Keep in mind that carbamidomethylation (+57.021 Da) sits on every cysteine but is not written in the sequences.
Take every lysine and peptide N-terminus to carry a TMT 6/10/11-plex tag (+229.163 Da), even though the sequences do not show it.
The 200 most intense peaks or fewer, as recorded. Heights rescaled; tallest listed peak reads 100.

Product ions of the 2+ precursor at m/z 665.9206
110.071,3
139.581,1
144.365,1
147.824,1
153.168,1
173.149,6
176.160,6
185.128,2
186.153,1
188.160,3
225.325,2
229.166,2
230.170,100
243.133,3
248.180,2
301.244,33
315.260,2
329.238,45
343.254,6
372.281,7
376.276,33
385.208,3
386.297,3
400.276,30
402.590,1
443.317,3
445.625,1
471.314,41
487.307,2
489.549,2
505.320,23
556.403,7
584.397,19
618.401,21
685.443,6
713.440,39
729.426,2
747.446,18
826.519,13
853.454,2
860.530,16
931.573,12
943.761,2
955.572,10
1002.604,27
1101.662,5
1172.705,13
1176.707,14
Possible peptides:
#1 VAALEIEK: 99%
Modifications: only the fixed ones; Elemental formula: C55[13C]8H109N11[15N]2O17; Precursor error: -0.5 ppm; Intensity explained: 86%; Backbone bonds with an ion: 7 of 7; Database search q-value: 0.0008; Protein match: Protein VAC14 homolog (VAC14, Q08AM6); Taxon: Homo sapiens; Precursor neutral mass: 1329.827 Da
What each peak is:
376.276  y1
505.320  y2
618.401  y3
747.446  y4
860.530  y5
931.573  y6
1002.604  y7
329.238  b1
400.276  b2
471.314  b3
584.397  b4
713.440  b5
826.519  b6
955.572  b7
487.307  y2-H2O
301.244  a1
372.281  a2
443.317  a3
556.403  a4
685.443  a5
185.128  int(AL)
243.133  int(LE)
385.208  int(AALE)
230.170  cleaved tag

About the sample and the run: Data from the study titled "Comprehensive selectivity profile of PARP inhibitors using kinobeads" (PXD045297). Biological source: Homo sapiens. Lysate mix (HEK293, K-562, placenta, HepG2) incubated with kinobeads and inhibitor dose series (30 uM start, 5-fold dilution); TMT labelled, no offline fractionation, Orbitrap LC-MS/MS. Sample conditions: material: lysate mix of HEK293, K-562, HepG2 cells and placenta; method: kinobeads pull-down, TMT labelled. For digestion, trypsin was used.